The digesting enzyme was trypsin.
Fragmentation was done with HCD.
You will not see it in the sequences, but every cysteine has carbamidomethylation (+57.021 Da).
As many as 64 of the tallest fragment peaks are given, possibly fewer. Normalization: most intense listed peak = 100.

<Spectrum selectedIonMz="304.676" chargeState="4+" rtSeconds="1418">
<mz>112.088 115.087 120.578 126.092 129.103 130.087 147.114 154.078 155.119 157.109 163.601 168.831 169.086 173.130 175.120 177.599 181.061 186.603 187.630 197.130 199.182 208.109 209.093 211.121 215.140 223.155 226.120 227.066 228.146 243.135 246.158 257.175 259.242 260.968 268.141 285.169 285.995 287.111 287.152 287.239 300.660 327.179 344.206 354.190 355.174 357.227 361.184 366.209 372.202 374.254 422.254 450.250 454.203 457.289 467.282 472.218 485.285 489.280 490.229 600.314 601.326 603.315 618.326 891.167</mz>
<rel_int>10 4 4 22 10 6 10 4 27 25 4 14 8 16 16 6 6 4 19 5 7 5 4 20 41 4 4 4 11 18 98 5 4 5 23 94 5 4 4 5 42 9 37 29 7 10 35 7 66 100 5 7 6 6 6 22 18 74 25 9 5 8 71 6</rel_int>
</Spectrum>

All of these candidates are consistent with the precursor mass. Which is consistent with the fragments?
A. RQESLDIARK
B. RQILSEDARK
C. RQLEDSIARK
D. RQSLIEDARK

RQSLIEDARK, labeled D.

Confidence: 99%
Marked peaks: immonium R-NH3 (112.088) | y1-H2O+ (129.103) | y1-NH3+ (130.087) | y1+ (147.114) | b3-H2O++ (177.599) | b3++ (186.603) | y3++ (187.630) | int(IE-CO) (215.140) | int(AR) (228.146) | int(IE) (243.135) | a2+ (257.175) | b2-NH3+ (268.141) | b2+ (285.169) | y5-H2O++ (300.660) | a3+ (344.206) | b3-H2O+ (354.190) | b3-NH3+ (355.174) | y3-NH3+ (357.227) | y6++ (366.209) | b3+ (372.202) | y3+ (374.254) | a4+ (457.289) | int(EDAR) (472.218) | b4+ (485.285) | y4+ (489.280) | y5-H2O+ (600.314) | y5+ (618.326)